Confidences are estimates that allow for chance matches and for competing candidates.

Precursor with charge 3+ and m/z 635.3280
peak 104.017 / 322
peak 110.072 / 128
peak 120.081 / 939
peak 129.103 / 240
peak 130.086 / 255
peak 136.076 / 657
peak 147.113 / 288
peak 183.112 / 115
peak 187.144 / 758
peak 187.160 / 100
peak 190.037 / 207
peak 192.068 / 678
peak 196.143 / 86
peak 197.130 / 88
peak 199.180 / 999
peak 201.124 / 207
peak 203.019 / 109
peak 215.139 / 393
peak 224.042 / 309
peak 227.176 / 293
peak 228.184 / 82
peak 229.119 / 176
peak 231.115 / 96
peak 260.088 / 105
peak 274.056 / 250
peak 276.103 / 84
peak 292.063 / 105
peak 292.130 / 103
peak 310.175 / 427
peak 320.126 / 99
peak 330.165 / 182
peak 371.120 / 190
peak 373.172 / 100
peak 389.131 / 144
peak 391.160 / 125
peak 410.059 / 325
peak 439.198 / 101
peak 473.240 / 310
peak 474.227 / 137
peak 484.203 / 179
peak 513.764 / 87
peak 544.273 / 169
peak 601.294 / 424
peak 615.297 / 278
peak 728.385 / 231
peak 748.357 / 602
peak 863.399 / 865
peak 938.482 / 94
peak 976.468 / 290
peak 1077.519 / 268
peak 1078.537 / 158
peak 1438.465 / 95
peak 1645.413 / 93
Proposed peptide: LIESGDLVTLDFGAYYK (0.99)
Modifications: none
Elemental formula: C89H134N18O28
Calculated mass: 1902.9615 Da
Error: +0.4 ppm
Matched intensity: 72%
Bond coverage: 12 of 16
Source protein: Uncharacterized peptidase YqhT (yqhT, P54518)
Location: 202-218
Labelled peaks: 199.180 = a2; 120.081 = immonium F; 863.399 = y7; 187.144 = internal-TL-CO; 136.076 = immonium Y; 748.357 = y6; 310.175 = y2; 601.294 = y5; 215.139 = internal-TL; 473.240 = y3; 227.176 = b2; 976.468 = y8; 147.113 = y1; 615.297 = b6; 1077.519 = y9; 130.086 = y1-NH3; 129.103 = y1-H2O; 728.385 = b7; 201.124 = internal-VT; 330.165 = internal-IES; 229.119 = internal-DL; 544.273 = y4; 389.131 = internal-ESGD; 391.160 = internal-DFGA; 183.112 = internal-VT-H2O; 260.088 = internal-SGD; 292.130 = internal-GAY; 439.198 = internal-FGAY; 373.172 = internal-SGDL; 197.130 = internal-TL-H2O

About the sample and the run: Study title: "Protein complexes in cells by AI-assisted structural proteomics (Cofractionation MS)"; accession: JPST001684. organism=Bacillus subtilis subsp. subtilis str. 168. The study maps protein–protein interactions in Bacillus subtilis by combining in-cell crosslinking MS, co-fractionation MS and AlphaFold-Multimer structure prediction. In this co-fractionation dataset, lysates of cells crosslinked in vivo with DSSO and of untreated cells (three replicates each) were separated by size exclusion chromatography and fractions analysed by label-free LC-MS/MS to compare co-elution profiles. Conditions of this sample: strain: 168. Proteolytic enzyme: trypsin. Mass spectrometer used: Q Exactive.